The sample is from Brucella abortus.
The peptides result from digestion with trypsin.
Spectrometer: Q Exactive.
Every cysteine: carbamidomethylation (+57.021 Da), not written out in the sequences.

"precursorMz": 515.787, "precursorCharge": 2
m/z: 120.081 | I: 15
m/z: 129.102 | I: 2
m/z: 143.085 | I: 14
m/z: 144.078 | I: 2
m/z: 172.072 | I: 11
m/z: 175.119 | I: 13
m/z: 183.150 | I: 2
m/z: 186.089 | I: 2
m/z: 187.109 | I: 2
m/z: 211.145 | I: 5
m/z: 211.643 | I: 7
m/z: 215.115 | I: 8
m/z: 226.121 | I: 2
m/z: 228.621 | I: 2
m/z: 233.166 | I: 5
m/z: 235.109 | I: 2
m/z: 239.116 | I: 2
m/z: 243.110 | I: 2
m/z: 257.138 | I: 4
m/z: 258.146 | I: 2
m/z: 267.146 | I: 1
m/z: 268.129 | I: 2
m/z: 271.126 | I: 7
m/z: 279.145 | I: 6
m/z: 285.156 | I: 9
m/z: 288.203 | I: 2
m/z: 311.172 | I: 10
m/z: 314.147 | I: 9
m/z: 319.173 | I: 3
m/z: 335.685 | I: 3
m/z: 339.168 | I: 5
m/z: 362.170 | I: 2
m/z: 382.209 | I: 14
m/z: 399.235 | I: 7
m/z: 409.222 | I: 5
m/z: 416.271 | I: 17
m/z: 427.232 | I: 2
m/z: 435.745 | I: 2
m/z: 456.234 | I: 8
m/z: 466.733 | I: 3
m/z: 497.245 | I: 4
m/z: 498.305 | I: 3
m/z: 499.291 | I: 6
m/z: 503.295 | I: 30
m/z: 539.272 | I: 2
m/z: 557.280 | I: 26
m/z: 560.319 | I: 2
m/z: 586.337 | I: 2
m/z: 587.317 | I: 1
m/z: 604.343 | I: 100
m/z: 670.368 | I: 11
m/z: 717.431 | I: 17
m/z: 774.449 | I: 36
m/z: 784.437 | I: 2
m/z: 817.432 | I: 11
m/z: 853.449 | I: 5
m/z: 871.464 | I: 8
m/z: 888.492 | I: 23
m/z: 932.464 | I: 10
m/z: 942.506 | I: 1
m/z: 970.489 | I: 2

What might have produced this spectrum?
AANGLTSGAIR (99%)

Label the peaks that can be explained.
175.119 y1, 288.203 y2, 503.295 y5, 604.343 y6, 717.431 y7, 774.449 y8, 888.492 y9, 314.147 b4, 427.232 b5, 399.235 y4-NH3, 586.337 y6-H2O, 587.317 y6-NH3, 871.464 y9-NH3, 435.745 y9-H2O^2, 942.506 y10-NH3, 239.116 b3-H2O, 409.222 b5-H2O, 144.078 NG-CO internal, 172.072 NG internal, 186.089 AN internal, 243.110 ANG internal, 285.156 NGL internal
Further peaks fit a co-eluting peptide: VDFITHGSR (2+), giving 319.173 y3, 362.170 b3, 456.234 y4, 557.280 y5, 670.368 y6, 817.432 y7, 932.464 y8